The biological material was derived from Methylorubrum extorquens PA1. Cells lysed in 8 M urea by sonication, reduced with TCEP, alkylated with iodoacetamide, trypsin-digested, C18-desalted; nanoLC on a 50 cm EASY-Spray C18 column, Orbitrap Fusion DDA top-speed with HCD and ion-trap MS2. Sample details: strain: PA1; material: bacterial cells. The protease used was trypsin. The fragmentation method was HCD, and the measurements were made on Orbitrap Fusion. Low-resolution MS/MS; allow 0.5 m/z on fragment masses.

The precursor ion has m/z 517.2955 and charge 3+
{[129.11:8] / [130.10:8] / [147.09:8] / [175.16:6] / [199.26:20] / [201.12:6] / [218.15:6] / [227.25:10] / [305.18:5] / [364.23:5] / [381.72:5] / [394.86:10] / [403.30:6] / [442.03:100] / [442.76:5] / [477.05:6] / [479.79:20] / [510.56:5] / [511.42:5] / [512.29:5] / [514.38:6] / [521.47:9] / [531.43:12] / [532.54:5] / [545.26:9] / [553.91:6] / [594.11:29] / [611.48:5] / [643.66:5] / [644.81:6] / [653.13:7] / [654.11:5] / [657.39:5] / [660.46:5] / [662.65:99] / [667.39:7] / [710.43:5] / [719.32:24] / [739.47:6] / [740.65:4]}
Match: ILHERLPGISESAK
Reliability: very high
Modifications: none
Theoretical neutral mass: 1548.8624 Da
Matched intensity: 72%
Backbone bonds with an ion: 8 of 13
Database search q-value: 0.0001
Residues whose order the peaks leave open: E4-L6, P7-I9, S10-E11
Annotated peaks: y1-H2O (129.11), y1-NH3 (130.10), y1 (147.09), a2 (199.26), y2-NH3 (201.12), y2 (218.15), b2 (227.25), y3 (305.18), b3 (364.23), y8++ (394.86), y12+++ (442.03), y13+++ (479.79), y5 (521.47), y11++ (594.11), y12++ (662.65), y13++ (719.32)